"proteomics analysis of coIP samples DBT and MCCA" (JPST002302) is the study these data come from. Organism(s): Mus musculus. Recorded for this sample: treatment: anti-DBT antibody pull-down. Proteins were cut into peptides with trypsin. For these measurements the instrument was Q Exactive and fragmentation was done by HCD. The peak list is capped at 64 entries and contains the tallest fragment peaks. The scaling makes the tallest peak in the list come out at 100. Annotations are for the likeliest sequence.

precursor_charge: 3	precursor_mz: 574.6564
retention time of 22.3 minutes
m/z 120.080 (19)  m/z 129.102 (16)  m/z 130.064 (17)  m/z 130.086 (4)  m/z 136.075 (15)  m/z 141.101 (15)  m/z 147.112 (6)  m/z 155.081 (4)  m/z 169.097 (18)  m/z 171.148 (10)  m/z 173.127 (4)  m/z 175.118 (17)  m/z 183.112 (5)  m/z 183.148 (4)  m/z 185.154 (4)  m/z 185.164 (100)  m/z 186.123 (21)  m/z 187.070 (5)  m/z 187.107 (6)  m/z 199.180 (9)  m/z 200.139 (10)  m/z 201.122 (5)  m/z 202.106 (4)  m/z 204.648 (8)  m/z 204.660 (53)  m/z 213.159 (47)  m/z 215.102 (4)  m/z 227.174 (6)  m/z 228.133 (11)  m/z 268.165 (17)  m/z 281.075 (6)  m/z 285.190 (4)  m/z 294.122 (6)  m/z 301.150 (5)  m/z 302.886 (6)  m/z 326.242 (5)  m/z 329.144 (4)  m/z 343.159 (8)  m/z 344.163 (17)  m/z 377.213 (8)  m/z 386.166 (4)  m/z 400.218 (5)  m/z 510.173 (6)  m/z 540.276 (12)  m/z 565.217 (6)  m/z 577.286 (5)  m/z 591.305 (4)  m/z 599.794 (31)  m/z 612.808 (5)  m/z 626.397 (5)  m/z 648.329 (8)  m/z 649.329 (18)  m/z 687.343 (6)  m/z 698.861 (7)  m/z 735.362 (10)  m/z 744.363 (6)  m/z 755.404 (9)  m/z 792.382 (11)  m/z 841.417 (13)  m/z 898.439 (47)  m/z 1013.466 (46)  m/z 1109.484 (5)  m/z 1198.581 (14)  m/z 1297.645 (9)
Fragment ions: 175.118: y1 +R, 377.213: y3 +TT, 540.276: y4 +Y, 687.343: y5 +F, 744.363: y6 +G, 841.417: y7 +P, 898.439: y8 +G, 1013.466: y9 +D, 1198.581: y10 +K(cam), 599.794: y10++, 1297.645: y11 +V, 649.329: y11++, 698.861: y12++ +V, 755.404: y13++ +I, 213.159: b2 +VI, 326.242: b3 +I, 185.164: a2, 155.081: int. GP, 199.180: int. II-CO, 227.174: int. II, 285.190: int. VK(cam), 301.150: int. K(cam)D, 400.218: int. VK(cam)D, 120.080: F immonium, 136.075: Y immonium
Candidate peptides:
1. VIIVVK(cam)DGPGFYTTR, 90%
Modified residues: carbamidomethylation on K6; Molecular formula: C80H128N20O22; Error: -2.2 ppm; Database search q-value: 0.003; Observed mass: 1720.947 Da; Order not shown by the fragments: V1-I2